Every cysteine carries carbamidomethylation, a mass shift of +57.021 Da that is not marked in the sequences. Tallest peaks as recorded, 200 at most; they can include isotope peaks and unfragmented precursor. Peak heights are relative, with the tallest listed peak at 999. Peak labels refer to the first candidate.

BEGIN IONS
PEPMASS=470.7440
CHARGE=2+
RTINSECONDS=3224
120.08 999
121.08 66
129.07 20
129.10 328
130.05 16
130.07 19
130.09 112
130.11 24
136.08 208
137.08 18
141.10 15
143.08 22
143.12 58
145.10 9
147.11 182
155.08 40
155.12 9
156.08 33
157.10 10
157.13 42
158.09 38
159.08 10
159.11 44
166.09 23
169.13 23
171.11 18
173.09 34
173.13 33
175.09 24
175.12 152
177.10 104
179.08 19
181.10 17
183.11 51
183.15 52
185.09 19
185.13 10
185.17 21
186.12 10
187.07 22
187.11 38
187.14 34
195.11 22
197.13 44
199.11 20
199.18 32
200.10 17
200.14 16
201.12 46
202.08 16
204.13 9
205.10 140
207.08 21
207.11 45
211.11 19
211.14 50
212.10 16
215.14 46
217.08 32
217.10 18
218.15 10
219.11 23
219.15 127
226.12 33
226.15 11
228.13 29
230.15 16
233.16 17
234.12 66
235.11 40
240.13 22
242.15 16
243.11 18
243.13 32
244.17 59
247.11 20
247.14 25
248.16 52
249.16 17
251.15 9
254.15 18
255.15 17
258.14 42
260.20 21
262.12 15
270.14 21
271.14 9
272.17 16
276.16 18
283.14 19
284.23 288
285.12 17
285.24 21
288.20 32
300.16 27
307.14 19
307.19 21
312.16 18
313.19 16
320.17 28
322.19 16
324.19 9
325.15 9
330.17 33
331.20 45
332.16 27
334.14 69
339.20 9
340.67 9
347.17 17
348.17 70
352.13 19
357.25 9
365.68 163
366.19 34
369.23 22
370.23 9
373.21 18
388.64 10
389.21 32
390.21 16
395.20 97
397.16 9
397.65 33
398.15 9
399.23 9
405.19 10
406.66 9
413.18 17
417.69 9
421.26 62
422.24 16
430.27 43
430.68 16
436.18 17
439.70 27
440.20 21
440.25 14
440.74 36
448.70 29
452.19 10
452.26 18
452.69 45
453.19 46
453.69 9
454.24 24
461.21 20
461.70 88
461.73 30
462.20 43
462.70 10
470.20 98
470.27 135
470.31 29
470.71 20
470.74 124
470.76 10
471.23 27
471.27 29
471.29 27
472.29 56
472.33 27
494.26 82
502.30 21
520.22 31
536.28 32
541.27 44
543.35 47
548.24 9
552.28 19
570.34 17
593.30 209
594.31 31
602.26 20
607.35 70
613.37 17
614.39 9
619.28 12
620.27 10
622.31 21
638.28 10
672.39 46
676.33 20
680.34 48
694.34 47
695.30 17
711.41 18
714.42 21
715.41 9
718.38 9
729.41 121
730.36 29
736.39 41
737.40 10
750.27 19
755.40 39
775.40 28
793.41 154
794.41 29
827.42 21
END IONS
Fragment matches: {"147.11": "y1", "248.16": "y2", "395.20": "y3", "494.26": "y4", "607.35": "y5", "736.39": "y6", "793.41": "y7", "205.10": "b2", "334.14": "b3", "129.10": "y1-H2O", "130.09": "y1-NH3", "230.15": "y2-H2O", "331.20": "y3-CH4SO", "430.27": "y4-CH4SO", "543.35": "y5-CH4SO", "672.39": "y6-CH4SO", "718.38": "y6-H2O", "729.41": "y7-CH4SO", "775.40": "y7-H2O", "177.10": "a2", "300.16": "internal GEL", "399.23": "internal GELV", "120.08": "Imm-F", "121.08": "Imm-F isotope", "737.40": "y6 isotope", "794.41": "y7 isotope"}
Hits:
* FGELVM(+15.99)TK [0.99]
Modifications: oxidation on M6 | Chemical formula: C42H69N9O13S | Explained intensity: 35% | From protein: Trifunctional enzyme subunit alpha, mitochondrial (HADHA, P40939) | Position in protein: 327-334 | Order taken from the database: none

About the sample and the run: Sample origin: Homo sapiens. Sample conditions: strain: LX-2; material: hepatic stellate cells (live-cell labeling); comparison: 20 µM DP-PT probe versus 20 µM DP-PT probe plus 100 µM DP. enzyme=trypsin. Fragmentation: HCD; instrument: Q Exactive.